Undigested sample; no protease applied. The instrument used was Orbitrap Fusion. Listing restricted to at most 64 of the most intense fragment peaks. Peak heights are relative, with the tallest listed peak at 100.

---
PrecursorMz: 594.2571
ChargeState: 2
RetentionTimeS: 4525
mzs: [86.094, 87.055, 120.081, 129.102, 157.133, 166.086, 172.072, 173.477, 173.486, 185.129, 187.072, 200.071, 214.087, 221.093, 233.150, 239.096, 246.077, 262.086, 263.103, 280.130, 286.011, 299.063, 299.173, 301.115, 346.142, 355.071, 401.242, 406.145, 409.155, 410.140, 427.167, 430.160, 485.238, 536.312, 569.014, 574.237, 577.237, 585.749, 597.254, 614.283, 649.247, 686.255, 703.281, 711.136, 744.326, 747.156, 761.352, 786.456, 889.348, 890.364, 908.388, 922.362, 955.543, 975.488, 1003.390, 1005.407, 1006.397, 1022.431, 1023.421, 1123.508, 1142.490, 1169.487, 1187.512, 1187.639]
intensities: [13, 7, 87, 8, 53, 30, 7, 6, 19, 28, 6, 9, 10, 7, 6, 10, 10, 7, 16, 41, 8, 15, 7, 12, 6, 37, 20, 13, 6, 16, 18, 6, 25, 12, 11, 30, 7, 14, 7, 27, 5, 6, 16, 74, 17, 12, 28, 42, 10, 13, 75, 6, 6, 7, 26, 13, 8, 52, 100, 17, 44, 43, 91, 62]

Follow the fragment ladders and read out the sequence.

For the precursor at m/z 594.2571 in charge state 2+, the neutral mass is 1186.500 Da.

Stepping through the y ions from the C-terminus, beginning from water plus a proton (19.018):
y1 166.086: +147.068 = F
y2 280.130: +114.044 = N
y3 427.167: +147.037 = M(+15.99)
y4 574.237: +147.070 = F
y5 703.281: +129.044 = E
y(n) 889.348: +186.067 = a mass that would fit W, or A + D, or E + G
y(n) 1003.390: +114.042 = N
The gap from the last y ion to the whole peptide (MH+) is 184.12, which corresponds to a mass that would fit A + L/I

b series, N-terminal end first, starting from the mass of a proton (1.007):
b2 185.129: +184.122 = a mass that would fit A + L/I
b3 299.173: +114.044 = N
b(n) 485.238: +186.065 = a mass that would fit W, or A + D, or E + G
b(n) 614.283: +129.045 = E
b(n) 761.352: +147.069 = F
b(n) 908.388: +147.036 = M(+15.99)
b(n) 1022.431: +114.043 = N
Remainder from the last b ion to MH+ minus water: 147.07 = F

Putting the steps together: <gap 184.122>N<gap 186.065>EFM(ox)NF. This is not a full sequence.

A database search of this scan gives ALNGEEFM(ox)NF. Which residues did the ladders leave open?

- AL: calculated 184.121, observed 184.122
- GE: calculated 186.064, observed 186.065
The whole peptide comes to 1186.496 Da, against 1186.500 measured.

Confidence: very strong, 99%
Marked peaks:
87.055 imm(N)
120.081 imm(F)
157.133 a(2)
166.086 y(1)
172.072 int NG
185.129 b(2)
187.072 int GE
262.086 int M(ox)N
263.103 y(2)-NH3
280.130 y(2)
299.173 b(3)
301.115 int NGE
409.155 y(3)-H2O
410.140 y(3)-NH3
427.167 y(3)
430.160 int NGEE
485.238 b(5)
574.237 y(4)
585.749 precursor-NH3++
597.254 b(6)-NH3
614.283 b(6)
686.255 y(5)-NH3
703.281 y(5)
744.326 b(7)-NH3
761.352 b(7)
889.348 y(7)
908.388 b(8)
1003.390 y(8)
1005.407 b(9)-NH3
1022.431 b(9)
1187.512 precursor